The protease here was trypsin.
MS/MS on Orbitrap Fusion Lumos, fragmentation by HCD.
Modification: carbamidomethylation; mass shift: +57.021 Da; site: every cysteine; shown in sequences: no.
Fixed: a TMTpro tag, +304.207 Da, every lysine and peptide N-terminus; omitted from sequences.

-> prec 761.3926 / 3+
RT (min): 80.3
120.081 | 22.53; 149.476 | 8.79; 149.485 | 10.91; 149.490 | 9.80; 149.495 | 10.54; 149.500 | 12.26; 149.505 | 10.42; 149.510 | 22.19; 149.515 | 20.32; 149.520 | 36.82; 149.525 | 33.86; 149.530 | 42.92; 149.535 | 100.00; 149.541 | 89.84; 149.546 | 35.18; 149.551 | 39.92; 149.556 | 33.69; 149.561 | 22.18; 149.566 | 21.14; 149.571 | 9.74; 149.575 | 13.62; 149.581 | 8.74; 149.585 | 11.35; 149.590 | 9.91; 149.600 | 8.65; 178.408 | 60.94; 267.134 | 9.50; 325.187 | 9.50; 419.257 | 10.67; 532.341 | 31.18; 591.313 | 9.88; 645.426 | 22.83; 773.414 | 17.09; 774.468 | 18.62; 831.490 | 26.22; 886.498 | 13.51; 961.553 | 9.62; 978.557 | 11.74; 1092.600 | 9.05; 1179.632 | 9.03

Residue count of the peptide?
Length: 18 residues.

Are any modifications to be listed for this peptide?
Modifications to report: none.

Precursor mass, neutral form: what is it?
Subtract 1.00728 from the m/z and multiply the result by 3: 2281.156 Da.

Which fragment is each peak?
267.134: y2 +TF, 591.313: y5 +PLN, 419.257: b1 +N, 532.341: b2 +L, 645.426: b3 +I, 774.468: b4 +E, 831.490: b5 +G, 978.557: b6 +F, 1092.600: b7 +N, 1179.632: b8 +S, 120.081: F immonium

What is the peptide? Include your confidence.
NLIEGFNSPGQETPLNTF (prob. 99%)

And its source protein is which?
MAP7 domain-containing protein 2 (MAP7D2, Q96T17), residues 714 to 731.

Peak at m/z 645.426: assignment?
The signal at m/z 645.426 corresponds to b3, namely the first 3 residues (NLI), charge 1+.

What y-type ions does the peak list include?
y2 and y5.